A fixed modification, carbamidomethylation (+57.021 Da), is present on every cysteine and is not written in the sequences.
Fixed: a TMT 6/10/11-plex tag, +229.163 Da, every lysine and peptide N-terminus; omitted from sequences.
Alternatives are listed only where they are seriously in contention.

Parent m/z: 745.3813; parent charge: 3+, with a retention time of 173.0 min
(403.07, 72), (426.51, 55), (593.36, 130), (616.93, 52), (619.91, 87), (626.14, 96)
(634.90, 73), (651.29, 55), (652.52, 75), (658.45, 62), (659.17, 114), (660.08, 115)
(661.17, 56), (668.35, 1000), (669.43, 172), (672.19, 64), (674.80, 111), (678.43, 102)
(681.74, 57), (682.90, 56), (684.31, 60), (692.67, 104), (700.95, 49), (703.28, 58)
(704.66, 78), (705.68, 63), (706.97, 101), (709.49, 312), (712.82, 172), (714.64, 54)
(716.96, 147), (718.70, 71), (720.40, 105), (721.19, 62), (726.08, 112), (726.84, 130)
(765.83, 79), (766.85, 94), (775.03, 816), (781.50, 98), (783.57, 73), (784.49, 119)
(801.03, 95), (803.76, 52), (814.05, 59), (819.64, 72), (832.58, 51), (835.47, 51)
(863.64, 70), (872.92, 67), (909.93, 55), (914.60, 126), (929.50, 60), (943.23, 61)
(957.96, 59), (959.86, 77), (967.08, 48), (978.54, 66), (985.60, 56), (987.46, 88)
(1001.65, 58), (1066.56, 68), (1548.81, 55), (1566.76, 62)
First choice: VSLSNALSS(+79.97)PTSLPPAAAGQG
Confidence: 75%
Other possibilities: VSLSNALSSPT(+79.97)SLPPAAAGQG (prob. 10%); anything else (prob. 15%)
Source protein: Calcium-transporting ATPase (Atp2b2, S4R1C4)
Location: 1134-1154
Protein's organism: Mus musculus
Fragment ions under the best match: y5 403.07, y8 668.35, y9 781.50, y12 1066.56, b7 914.60, b8 1001.65, b13 1566.76, b18^2+ 987.46, y8-NH3 651.29, b11-H3PO4^2+ 634.90, b11-H2O^2+ 674.80, b12-H3PO4^2+ 678.43, b13-H2O 1548.81, b13-H2O^2+ 775.03, b18-H2O^2+ 978.54, b19-H3PO4^2+ 967.08, precursor-H3PO4^3+ 712.82, y8 isotope 669.43

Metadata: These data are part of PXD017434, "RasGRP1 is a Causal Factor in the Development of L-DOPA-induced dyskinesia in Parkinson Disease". Sampled organism(s): Mus musculus. Conditions of this sample: material: striatum; treatment: L-DOPA; extract: phosphopeptide enrichment (Fe-NTA). The protease used was trypsin. Mass spectrometer Orbitrap Fusion, fragmentation CID. Fragments were measured at unit resolution, so match them within 0.5 m/z.